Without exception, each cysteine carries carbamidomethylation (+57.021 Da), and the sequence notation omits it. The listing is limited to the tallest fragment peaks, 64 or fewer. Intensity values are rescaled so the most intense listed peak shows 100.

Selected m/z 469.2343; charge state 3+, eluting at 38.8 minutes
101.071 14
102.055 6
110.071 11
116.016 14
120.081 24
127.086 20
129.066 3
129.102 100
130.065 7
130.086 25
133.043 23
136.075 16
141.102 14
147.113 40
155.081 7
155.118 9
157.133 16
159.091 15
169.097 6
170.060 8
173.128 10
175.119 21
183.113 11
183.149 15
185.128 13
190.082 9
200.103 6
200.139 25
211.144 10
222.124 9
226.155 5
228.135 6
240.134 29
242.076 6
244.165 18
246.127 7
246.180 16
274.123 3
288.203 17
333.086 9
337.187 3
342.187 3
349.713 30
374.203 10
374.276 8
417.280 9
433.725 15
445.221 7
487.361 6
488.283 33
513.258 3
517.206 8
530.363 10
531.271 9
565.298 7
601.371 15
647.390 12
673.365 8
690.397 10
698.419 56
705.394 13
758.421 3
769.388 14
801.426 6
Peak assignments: immonium Q 101.07; y1-H2O 129.10; y1-NH3 130.09; immonium C(cam) 133.04; y1 147.11; a2 157.13; b2 185.13; y2 246.18; y5-NH3(2+) 337.19; y3 417.28; b5 517.21; y4 530.36; y5-NH3 673.37; y5 690.40; y6-NH3 801.43
Sequences that fit:
* LADGCAQCLK(+43.01)VK, probability 90%
Elemental formula: C57H100N18O19S2
Precursor mass error: -3.0 ppm
Share of listed intensity explained: 33%
Measured neutral mass: 1404.681 Da
Order taken from the database: L1-A2, D3-C5, A6-Q7

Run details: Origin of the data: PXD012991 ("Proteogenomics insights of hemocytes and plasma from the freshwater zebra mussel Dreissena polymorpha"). The sample derives from Dreissena polymorpha. Proteogenomic study of zebra mussel hemolymph combining RNA-seq-derived protein databases with shotgun proteomics to discover immune proteins in hemocytes and plasma. Four hemolymph-derived protein samples were analysed. Proteolysis was carried out with trypsin. The spectra were recorded on Q Exactive.